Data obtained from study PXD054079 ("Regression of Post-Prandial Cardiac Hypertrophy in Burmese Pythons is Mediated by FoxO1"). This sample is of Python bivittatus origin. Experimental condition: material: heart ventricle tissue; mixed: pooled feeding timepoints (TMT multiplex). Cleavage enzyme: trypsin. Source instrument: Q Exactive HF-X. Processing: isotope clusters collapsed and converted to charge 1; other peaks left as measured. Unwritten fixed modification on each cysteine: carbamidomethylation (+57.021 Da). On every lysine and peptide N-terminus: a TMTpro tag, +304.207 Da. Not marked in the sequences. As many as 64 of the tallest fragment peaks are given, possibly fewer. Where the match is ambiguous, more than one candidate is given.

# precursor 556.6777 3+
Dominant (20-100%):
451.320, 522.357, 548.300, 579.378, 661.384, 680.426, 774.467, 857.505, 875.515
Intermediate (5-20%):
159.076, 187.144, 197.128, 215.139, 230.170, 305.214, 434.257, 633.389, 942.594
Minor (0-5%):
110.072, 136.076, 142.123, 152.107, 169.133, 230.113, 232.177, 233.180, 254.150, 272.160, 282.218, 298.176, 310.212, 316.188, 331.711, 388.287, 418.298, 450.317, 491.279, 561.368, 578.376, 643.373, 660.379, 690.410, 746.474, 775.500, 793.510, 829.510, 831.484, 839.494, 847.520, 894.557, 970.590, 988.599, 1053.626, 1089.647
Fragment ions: y1 at 451.320; y2 at 522.357; y3 at 579.378; y4 at 680.426; y5 at 793.510; y6 at 894.557; b1 at 434.257; b2 at 491.279; b3 at 548.300; b4 at 661.384; b5 at 774.467; b6 at 875.515; b7 at 988.599; b8 at 1089.647; y3-H2O at 561.368; y4-H2O++ at 331.711; y5-H2O at 775.500; b4-H2O at 643.373; b6-H2O at 857.505; b7-H2O at 970.590; a4 at 633.389; a5 at 746.474; a6 at 847.520; TG internal at 159.076; LT-CO internal at 187.144; LT-H2O internal at 197.128; LT internal at 215.139; TGA internal at 230.113; LTG-H2O internal at 254.150; LTG internal at 272.160; TLT-H2O internal at 298.176; TLT internal at 316.188; whole tag at 305.214
Potential peptides: {"EGGLLTLTGAK": "99%"}
Molecular formula: C62[13C]14H132N14[15N]4O22; Matched intensity: 92%; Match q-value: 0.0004; Protein match: Dihydropteridine reductase (QDPR, A0A9F2RDS0); Taxon: Python bivittatus